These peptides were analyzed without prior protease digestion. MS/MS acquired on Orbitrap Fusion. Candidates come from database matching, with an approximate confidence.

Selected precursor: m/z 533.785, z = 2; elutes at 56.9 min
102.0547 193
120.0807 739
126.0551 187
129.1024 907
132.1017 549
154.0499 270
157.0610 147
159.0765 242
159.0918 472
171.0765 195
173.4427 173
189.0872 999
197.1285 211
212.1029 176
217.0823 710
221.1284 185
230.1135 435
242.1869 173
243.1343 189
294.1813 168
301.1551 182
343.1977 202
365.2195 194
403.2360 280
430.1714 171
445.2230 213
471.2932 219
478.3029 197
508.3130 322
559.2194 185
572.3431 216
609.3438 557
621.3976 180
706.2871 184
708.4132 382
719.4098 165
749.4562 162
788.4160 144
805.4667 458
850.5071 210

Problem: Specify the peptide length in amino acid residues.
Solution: 10 residues.

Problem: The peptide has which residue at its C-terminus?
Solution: Lysine, K.

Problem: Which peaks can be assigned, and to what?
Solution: y2 294.18; y3 365.22; y4 478.30; y5 609.34; y6 708.41; y7 805.47; y7^2+ 403.24; y1-H2O 129.10; b2-H2O 157.06; Imm-F 120.08

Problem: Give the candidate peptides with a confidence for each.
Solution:
* SSSPVMLAFK, 0.99
Apparently also in the isolation window: SETGALKTFI (2+, m/z 533.79): y1 132.10; b2 217.08; y4 508.31; y5 621.40; y7 749.46; b8 788.42; y8 850.51